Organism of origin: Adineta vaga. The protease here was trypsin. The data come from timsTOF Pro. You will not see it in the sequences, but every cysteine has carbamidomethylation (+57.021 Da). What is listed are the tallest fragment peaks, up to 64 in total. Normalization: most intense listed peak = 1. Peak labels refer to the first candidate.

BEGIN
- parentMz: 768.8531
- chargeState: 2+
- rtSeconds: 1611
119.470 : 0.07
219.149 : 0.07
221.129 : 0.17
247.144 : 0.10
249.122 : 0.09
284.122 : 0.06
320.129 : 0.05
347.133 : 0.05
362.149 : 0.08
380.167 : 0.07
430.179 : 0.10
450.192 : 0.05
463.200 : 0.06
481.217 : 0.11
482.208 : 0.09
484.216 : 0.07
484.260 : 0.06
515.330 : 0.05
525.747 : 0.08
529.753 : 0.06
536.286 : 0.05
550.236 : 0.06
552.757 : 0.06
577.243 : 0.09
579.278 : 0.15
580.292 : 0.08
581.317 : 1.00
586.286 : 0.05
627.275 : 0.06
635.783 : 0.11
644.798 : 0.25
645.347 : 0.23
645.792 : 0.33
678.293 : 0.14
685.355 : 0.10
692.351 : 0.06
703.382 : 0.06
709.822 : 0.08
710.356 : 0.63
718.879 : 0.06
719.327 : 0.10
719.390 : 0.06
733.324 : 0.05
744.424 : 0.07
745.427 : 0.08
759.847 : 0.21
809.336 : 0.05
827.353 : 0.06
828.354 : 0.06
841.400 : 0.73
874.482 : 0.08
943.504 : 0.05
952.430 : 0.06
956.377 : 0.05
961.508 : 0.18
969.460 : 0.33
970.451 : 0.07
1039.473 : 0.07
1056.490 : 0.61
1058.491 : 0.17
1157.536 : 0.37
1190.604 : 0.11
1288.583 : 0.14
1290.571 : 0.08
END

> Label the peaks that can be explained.
484.26 → y4
581.32 → y5 +P
710.36 → y6 +E
841.40 → y7 +M
969.46 → y8 +Q
1056.49 → y9 +S
1157.54 → y10 +T
579.28 → y10 2+
1288.58 → y11 +M
644.80 → y11 2+
249.12 → b2 +TF
380.17 → b3 +M
481.22 → b4 +T
827.35 → b7 +SQM
956.38 → b8 +E
692.35 → y6-H2O
952.43 → y8-NH3
1039.47 → y9-NH3
635.78 → y11-H2O 2+
709.82 → y12-NH3 2+
362.15 → b3-H2O
463.20 → b4-H2O
550.24 → b5-H2O
678.29 → b6-H2O
809.34 → b7-H2O
221.13 → a2
759.85 → precursor-H2O 2+
320.13 → int(MTS)
828.35 → b7 M+1

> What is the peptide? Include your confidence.
TFMTSQMEPTHAR
Estimated confidence: almost certain, 99%

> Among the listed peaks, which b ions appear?
b2, b3, b4, b7 and b8.

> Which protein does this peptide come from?
Uncharacterized protein (EDS130_LOCUS24127, A0A814ULN7, Adineta ricciae), residues 212 to 224; it is shared, with other genes numbering 6.